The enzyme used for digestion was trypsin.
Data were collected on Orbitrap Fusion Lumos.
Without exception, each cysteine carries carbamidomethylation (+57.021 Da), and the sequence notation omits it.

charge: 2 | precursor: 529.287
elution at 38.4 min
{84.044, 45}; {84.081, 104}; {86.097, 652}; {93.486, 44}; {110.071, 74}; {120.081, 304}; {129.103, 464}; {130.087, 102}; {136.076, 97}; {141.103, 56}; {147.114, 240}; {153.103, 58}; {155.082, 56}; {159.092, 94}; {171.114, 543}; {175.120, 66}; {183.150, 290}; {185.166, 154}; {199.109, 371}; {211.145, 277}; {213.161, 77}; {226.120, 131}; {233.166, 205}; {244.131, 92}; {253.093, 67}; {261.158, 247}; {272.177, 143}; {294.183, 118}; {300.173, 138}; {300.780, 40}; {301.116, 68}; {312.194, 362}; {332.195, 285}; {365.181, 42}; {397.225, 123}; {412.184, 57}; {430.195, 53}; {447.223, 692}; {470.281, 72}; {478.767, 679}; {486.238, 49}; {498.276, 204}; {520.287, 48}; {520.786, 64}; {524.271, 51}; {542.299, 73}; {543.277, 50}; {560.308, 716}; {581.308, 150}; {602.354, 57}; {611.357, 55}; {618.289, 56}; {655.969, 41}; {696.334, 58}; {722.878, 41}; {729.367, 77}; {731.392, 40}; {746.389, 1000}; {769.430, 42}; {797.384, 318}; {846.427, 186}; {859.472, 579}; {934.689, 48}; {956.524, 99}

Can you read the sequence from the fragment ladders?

Converting the precursor at m/z 529.287 (2+) to neutral mass gives 1056.559 Da.

Here is the y series, read from the C-terminus and starting from water plus a proton (19.018):
y1 147.114: +128.096 = K
y2 261.158: +114.044 = N
y3 332.195: +71.037 = A
y4 447.223: +115.028 = perhaps D
y5 560.308: +113.085 = L/I
y6 746.389: +186.081 = W
y7 859.472: +113.083 = L/I
y8 956.524: +97.052 = P
Between the last y ion and the whole peptide (MH+): 101.04 = T

Starting from a proton (1.007), the b series reads from the N-terminus:
b2 199.109: +198.102 = a gap that may be P + T (this step gives no order)
b3 312.194: +113.085 = L/I
b4 498.276: +186.082 = W
b5 611.357: +113.081 = L/I

The steps fix TPLWL[115.028]ANK, where a mass stands for residues that they leave open. Leu and Ile weigh the same, so both are written L.

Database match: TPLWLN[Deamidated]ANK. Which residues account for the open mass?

115.028 = N[Deamidated] (calculated 115.027)
Peptide mass: 1056.560 Da (calculated).

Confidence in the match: 0.98
Marked peaks:
y6: 746.389
y5: 560.308
y4: 447.223
y8²⁺: 478.767
imm L/I: 86.097
y7: 859.472
a2: 171.114
y1-H2O: 129.103
b2: 199.109
b3: 312.194
int. PL-CO: 183.150
y3: 332.195
int. PL: 211.145
y2: 261.158
y1: 147.114
b4: 498.276
int. LW-CO: 272.177
int. LW: 300.173
int. PLW: 397.225
b3-H2O: 294.183
imm K-NH3: 84.081
y1-NH3: 130.087
y8: 956.524
imm W: 159.092
y2-NH3: 244.131
y6-NH3: 729.367
a4: 470.281
int. N[Deamidated]AN: 301.116
b5: 611.357
y4-NH3: 430.195
y5-NH3: 543.277
int. WLN[Deamidated]A: 486.238
precursor-H2O²⁺: 520.287
y6-NH3²⁺: 365.181